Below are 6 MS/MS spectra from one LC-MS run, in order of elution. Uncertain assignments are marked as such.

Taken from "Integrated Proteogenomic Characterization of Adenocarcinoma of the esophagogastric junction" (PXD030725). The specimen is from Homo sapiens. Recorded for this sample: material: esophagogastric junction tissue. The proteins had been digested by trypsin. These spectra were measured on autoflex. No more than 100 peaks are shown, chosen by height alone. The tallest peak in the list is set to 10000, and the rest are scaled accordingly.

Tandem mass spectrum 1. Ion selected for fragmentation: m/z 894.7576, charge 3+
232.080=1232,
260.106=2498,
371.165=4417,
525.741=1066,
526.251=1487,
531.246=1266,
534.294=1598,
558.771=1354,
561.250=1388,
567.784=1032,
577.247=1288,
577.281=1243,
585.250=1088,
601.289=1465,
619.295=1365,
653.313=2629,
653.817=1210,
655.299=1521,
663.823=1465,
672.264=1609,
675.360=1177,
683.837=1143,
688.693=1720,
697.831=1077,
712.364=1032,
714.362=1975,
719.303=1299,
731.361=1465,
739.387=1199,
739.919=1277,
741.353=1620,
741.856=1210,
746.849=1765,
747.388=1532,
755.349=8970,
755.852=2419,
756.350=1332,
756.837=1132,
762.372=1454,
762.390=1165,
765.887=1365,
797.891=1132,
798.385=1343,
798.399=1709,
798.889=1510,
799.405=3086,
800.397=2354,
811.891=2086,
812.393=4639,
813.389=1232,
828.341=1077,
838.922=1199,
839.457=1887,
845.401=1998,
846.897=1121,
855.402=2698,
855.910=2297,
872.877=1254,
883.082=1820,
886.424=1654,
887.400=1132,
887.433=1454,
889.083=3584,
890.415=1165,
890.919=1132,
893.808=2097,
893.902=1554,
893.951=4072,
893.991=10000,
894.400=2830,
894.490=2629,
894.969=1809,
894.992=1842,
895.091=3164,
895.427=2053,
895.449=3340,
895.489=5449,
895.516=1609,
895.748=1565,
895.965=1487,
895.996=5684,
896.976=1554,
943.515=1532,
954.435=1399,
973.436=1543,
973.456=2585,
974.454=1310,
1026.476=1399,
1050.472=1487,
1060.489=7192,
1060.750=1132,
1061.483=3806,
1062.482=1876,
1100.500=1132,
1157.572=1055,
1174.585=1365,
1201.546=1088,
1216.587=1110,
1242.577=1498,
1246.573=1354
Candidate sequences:
#1 GNHVIRDEEVSSADISSSSEVISQH | near certain
Chemical formula: C109H176N34O45
Monoisotopic mass: 2681.2529 Da
Species: Homo sapiens
Peaks accounted for: 371.165 (y3); 525.741 (b9^2); 653.313 (b12-H2O^2); 653.817 (b12-H2O^2 isotope); 697.831 (b13^2); 712.364 (y6); 746.849 (b14-NH3^2); 755.349 (b14^2); 755.852 (b14^2 isotope); 756.350 (b14^2 2nd isotope); 799.405 (y7); 811.891 (b15^2); 846.897 (b16-NH3^2); 855.402 (b16^2); 855.910 (b16^2 isotope); 886.424 (y8); 887.433 (y8 isotope); 889.083 (p-NH3^3); 890.415 (b17-NH3^2); 890.919 (b17-NH3^2 isotope); 973.456 (y9); 974.454 (y9 isotope); 1050.472 (b20^2); 1060.489 (y10); 1061.483 (y10 isotope); 1062.482 (y10 2nd isotope)

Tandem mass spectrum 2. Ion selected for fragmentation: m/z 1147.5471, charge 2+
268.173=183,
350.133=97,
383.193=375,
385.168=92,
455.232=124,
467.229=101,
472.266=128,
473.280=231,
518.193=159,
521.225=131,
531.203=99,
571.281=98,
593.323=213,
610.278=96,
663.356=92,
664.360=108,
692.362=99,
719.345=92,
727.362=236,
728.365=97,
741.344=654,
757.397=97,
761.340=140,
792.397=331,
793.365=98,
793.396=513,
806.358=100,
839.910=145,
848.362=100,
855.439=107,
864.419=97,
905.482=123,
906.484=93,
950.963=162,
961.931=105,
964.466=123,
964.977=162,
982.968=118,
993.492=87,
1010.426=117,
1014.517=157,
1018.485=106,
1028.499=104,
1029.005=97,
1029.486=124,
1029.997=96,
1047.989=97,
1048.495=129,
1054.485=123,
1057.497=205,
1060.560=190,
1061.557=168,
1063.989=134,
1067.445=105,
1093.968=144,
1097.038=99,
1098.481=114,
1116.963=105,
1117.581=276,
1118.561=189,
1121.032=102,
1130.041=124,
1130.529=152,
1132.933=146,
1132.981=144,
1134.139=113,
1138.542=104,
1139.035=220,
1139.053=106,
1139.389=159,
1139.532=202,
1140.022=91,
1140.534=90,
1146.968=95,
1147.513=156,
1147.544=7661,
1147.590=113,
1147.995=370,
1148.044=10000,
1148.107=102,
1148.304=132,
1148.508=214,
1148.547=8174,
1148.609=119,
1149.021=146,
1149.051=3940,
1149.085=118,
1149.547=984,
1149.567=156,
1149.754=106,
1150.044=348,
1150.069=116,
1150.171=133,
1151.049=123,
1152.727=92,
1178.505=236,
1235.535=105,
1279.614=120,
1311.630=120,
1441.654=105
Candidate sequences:
#1 PAVDTSGVQC[+57.0215]YGPGIEGQGVFR | very likely
Chemical formula: C99H152N28O33S
Monoisotopic mass: 2293.0797 Da
Species: Homo sapiens
Peaks accounted for: 383.193 (b4); 571.281 (b6); 610.278 (b7-H2O); 663.356 (y6); 727.362 (b8); 728.365 (b8 isotope); 792.397 (y7); 905.482 (y8); 906.484 (y8 isotope); 1054.485 (y20-H2O^2); 1138.542 (p-H2O^2); 1139.035 (p-NH3^2); 1139.053 (p-H2O^2 isotope); 1139.532 (p-NH3^2 isotope); 1147.544 (p^2); 1148.044 (p^2 isotope); 1178.505 (b11); 1235.535 (b12)

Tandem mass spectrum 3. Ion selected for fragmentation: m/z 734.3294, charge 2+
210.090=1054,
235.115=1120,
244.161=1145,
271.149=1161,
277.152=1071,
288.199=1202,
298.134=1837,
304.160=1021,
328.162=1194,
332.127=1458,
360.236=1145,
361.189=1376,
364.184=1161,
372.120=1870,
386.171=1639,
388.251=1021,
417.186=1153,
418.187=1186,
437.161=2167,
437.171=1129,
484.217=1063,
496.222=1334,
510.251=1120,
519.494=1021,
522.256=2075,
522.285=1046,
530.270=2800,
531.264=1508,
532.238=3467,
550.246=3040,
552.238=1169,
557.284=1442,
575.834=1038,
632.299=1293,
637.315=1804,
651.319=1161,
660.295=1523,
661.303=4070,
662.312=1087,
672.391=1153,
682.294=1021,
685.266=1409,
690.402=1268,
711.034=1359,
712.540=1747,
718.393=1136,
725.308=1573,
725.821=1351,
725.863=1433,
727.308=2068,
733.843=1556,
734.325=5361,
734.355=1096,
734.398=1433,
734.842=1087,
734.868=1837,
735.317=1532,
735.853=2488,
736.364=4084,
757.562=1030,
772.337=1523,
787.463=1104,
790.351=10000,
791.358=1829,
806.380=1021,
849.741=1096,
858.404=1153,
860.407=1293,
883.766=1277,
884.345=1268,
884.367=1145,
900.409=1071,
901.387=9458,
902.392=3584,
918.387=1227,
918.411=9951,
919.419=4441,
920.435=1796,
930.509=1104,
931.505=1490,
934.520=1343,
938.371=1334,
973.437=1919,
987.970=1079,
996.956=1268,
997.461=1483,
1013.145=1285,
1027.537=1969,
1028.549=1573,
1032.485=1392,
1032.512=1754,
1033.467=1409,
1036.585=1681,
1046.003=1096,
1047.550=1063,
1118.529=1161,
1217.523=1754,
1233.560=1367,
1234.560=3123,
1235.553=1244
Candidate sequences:
#1 FSDSLQEMINFH | near certain
Chemical formula: C65H94N16O21S
Monoisotopic mass: 1466.6500 Da
Species: Homo sapiens
Peaks accounted for: 332.127 (b3-H2O); 417.186 (y3); 437.171 (b4); 522.256 (a5); 530.270 (y4); 532.238 (b5-H2O); 550.246 (b5); 660.295 (b6-H2O); 661.303 (y5); 662.312 (y5 isotope); 725.821 (p-NH3^2); 734.325 (p^2); 772.337 (y6-H2O); 790.351 (y6); 791.358 (y6 isotope); 900.409 (y7-H2O); 901.387 (y7-NH3); 902.392 (y7-NH3 isotope); 918.411 (y7); 919.419 (y7 isotope); 938.371 (b8); 1033.467 (b9-H2O); 1118.529 (y9); 1233.560 (y10)

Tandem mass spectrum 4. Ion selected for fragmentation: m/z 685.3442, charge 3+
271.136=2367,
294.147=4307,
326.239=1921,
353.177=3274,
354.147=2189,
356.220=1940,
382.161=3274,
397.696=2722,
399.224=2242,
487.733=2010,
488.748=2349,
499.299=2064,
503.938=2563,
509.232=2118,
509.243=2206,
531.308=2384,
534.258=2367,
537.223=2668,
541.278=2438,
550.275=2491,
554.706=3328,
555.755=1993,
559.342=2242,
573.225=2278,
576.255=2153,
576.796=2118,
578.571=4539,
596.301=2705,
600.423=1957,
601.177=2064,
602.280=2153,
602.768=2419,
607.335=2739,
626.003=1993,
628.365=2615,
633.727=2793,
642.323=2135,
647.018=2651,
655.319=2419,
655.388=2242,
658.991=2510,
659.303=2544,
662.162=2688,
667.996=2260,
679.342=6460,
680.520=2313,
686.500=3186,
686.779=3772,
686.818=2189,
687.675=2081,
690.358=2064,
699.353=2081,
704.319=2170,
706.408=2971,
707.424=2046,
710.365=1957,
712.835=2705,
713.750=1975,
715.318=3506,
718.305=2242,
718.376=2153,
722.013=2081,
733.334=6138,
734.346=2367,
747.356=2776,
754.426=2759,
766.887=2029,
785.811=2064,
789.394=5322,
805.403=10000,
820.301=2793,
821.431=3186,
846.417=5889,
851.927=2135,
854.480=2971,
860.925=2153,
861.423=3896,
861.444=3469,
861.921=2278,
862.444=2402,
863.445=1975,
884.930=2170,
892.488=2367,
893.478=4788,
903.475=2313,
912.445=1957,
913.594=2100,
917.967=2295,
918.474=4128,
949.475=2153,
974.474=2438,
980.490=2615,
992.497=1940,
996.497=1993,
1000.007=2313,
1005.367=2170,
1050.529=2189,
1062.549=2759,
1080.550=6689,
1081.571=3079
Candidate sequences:
#1 MTYHTVLQTSADFIDALK | very likely
Chemical formula: C92H144N22O29S
Monoisotopic mass: 2053.0190 Da
Species: Homo sapiens
Peaks accounted for: 487.733 (b8^2); 559.342 (y5); 596.301 (y11-NH3^2); 679.342 (p-H2O^3); 706.408 (y6); 715.318 (b6-H2O); 733.334 (b6); 821.431 (y7); 846.417 (b7); 892.488 (y8); 974.474 (b8); 1062.549 (y10-H2O); 1080.550 (y10)

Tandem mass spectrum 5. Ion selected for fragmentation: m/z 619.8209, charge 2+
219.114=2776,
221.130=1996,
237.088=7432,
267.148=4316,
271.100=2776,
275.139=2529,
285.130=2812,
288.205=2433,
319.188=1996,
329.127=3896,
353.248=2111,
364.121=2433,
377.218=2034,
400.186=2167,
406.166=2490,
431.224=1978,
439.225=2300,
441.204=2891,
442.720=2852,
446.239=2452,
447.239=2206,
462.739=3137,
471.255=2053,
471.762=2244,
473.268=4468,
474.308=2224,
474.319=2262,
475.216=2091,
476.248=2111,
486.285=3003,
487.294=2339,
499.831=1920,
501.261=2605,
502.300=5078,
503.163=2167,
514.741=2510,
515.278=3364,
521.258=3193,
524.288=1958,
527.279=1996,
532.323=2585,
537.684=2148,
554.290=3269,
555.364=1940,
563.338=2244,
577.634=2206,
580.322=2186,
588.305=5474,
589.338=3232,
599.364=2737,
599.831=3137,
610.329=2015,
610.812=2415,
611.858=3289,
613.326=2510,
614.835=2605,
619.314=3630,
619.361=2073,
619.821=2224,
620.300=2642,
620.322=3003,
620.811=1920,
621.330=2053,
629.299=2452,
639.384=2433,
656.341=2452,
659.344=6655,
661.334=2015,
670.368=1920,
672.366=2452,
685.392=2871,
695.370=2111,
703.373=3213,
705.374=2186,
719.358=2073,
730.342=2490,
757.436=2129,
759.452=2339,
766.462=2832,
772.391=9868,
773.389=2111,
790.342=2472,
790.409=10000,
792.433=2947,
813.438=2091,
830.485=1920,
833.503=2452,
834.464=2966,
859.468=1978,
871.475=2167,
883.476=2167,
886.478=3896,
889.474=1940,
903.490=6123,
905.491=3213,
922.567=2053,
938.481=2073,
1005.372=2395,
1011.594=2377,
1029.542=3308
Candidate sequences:
#1 FALGLSGGSLVSM | near certain
Chemical formula: C55H91N13O17S
Monoisotopic mass: 1237.6377 Da
Species: Homo sapiens
Peaks accounted for: 219.114 (b2); 237.088 (y2); 431.224 (y4-H2O); 474.308 (a5); 502.300 (b5); 589.338 (b6); 610.812 (p-H2O^2); 619.821 (p^2); 620.322 (p^2 isotope); 703.373 (b8); 772.391 (b9-H2O); 773.389 (b9-H2O isotope); 790.409 (b9); 903.490 (b10)

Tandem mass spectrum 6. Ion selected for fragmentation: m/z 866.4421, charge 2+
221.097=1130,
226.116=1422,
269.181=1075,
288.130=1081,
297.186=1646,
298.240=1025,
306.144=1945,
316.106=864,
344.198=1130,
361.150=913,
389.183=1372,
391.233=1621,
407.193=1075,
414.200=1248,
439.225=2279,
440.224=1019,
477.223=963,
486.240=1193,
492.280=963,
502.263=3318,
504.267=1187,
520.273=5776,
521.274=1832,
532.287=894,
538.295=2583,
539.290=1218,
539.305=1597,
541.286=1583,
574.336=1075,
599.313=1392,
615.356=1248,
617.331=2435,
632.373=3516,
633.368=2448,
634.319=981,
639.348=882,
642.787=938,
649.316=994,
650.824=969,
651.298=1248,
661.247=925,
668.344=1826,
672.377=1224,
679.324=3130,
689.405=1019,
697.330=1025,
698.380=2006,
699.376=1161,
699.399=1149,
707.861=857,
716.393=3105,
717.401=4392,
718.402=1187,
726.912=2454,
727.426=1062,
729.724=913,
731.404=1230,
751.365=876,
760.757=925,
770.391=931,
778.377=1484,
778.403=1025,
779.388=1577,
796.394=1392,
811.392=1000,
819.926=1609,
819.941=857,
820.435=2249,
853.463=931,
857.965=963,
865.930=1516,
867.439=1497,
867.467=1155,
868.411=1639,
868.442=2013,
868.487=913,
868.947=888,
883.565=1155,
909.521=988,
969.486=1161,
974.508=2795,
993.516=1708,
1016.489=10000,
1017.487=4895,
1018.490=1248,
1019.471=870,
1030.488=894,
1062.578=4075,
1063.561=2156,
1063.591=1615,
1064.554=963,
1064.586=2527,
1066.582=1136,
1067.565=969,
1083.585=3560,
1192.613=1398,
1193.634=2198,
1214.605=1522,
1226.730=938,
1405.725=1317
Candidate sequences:
#1 ASFITPVPGGVGPMTVAM | likely
Peaks accounted for: 221.097 (y2); 288.130 (b3-H2O); 306.144 (b3); 492.280 (a5); 502.263 (b5-H2O); 520.273 (b5); 521.274 (b5 isotope); 599.313 (b6-H2O); 617.331 (b6); 649.316 (y6); 698.380 (b7-H2O); 716.393 (b7); 1016.489 (y11); 1017.487 (y11 isotope); 1018.490 (y11 2nd isotope); 1083.585 (b12)